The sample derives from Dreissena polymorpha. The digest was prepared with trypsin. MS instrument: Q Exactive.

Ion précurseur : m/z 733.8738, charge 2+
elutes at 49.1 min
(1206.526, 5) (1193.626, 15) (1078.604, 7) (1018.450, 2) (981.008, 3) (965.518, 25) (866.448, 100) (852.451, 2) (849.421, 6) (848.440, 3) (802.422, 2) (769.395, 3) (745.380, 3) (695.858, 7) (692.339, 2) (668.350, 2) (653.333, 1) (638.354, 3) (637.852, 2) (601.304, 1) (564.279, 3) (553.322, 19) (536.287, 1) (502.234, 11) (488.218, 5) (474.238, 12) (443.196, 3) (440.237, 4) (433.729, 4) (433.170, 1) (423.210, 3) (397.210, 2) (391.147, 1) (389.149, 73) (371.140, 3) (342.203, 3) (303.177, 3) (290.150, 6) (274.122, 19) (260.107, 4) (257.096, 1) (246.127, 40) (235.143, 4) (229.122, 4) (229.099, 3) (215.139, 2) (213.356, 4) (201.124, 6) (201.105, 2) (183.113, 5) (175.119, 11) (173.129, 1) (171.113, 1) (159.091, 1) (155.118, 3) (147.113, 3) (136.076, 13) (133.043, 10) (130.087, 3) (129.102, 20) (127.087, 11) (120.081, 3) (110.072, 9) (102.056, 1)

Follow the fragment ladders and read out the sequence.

The precursor at m/z 733.8738, charge 2+, has a neutral mass of 1465.733 Da.

In the y series, reading runs from the C-terminus and begins at water plus a proton (19.018):
y1 175.119: +156.101 = R
y2 303.177: +128.058 = Q
y3 440.237: +137.060 = H
y4 553.322: +113.085 = L/I
y5 668.350: +115.028 = D
y6 769.395: +101.045 = T
y7 866.448: +97.053 = P
y8 965.518: +99.070 = V
y9 1078.604: +113.086 = L/I
y10 1193.626: +115.022 = D
From the last y ion up to MH+: 273.11 = a gap that fits C(+57.02) + L/I, or S + W (order open)

Reading the b ions from the N-terminus, with a proton (1.007) as the start:
b2 274.122: +273.115 = a gap that fits C(+57.02) + L/I, or S + W (order open)
b3 389.149: +115.027 = D
b4 502.234: +113.085 = L/I
b5 601.304: +99.070 = V

Reading, N- to C-terminus: [273.115]DLVPTDLHQR (unresolved stretches are given as masses). Mass does not tell L from I, so L stands for either.

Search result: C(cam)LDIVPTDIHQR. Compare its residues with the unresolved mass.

273.115 Da is C(cam)L, whose residues add up to 273.115.
Calculated mass 1465.735 Da; observed 1465.733 Da.

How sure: 99%
Peaks accounted for: 866.45 [y7], 389.15 [b3], 246.13 [a2], 965.52 [y8], 553.32 [y4], 274.12 [b2], 1193.63 [y10], 474.24 [a4], 175.12 [y1], 502.23 [b4], 133.04 [a1], 110.07 [immonium H], 1078.60 [y9], 849.42 [y7-NH3], 440.24 [y3], 433.73 [y7²⁺], 371.14 [b3-H2O], 342.20 [internal LDI], 769.40 [y6], 848.44 [y7-H2O], 564.28 [internal PTDIH], 423.21 [y3-NH3], 303.18 [y2], 668.35 [y5], 692.34 [internal PTDIHQ], 601.30 [b5]